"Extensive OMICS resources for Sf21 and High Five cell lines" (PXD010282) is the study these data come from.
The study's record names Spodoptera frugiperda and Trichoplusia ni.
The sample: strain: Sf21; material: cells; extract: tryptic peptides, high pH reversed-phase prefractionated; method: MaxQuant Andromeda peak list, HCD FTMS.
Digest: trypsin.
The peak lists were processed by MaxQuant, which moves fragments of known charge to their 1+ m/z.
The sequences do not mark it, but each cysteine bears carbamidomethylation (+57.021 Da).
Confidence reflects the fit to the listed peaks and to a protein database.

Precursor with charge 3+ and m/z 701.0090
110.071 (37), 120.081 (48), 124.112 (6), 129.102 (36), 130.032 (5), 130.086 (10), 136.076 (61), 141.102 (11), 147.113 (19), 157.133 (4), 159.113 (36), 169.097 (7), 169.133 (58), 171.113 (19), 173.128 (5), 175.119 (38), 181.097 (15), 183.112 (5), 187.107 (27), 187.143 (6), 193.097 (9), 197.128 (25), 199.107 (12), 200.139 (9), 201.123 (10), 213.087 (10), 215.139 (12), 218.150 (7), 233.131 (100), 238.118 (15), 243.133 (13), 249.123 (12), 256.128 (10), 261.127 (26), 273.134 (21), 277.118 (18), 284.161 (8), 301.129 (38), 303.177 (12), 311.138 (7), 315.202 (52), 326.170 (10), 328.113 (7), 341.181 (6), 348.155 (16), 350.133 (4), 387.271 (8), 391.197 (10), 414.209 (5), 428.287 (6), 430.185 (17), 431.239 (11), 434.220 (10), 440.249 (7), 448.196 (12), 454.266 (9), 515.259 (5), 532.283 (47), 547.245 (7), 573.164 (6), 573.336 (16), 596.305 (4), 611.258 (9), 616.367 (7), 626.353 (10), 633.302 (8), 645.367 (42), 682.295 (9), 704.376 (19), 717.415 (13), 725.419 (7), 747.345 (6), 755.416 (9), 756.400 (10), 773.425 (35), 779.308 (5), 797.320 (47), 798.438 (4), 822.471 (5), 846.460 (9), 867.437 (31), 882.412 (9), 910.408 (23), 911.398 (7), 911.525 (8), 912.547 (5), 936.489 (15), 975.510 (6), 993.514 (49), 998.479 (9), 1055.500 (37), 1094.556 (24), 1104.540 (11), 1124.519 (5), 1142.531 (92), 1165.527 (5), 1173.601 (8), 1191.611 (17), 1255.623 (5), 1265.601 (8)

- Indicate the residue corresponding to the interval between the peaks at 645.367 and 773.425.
  Observed 128.058, residue mass 128.059, matched to glutamine (Q).

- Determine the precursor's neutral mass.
  2100.005 Da, i.e. (m/z − 1.00728) × 3.

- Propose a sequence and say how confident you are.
  HYFYADLPTGYQITQQR
Probability: 99%

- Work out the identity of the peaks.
  110.07 = Imm-H; 120.08 = Imm-F; 136.08 = Imm-Y; 175.12 = y1+; 238.12 = internal-PTG-H2O; 256.13 = internal-PTG; 273.13 = a2+; 301.13 = b2+; 303.18 = y2+; 326.17 = internal-DLP; 350.13 = internal-YAD; 414.21 = y3-NH3+; 430.19 = b3-H2O+; 431.24 = y3+; 448.20 = b3+; 515.26 = y4-NH3+; 532.28 = y4+; 547.25 = internal-PTGYQ; 596.31 = y10++; 611.26 = b4+; 645.37 = y5+; 682.30 = b5+; 755.42 = y6-H2O+; 756.40 = y6-NH3+; 773.43 = y6+; 779.31 = b6-H2O+; 797.32 = b6+; 882.41 = a7+; 910.41 = b7+; 911.40 = b7+ isotope; 936.49 = y7+; 993.51 = y8+; 1094.56 = y9+; 1165.53 = b10+; 1173.60 = y10-H2O+; 1191.61 = y10+

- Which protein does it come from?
  Glutamyl-tRNA(Gln) amidotransferase subunit B, mitochondrial (SFRICE_034358, A0A2H1WX97, Spodoptera frugiperda), residues 106 to 122 (other genes whose proteins hold it: 1).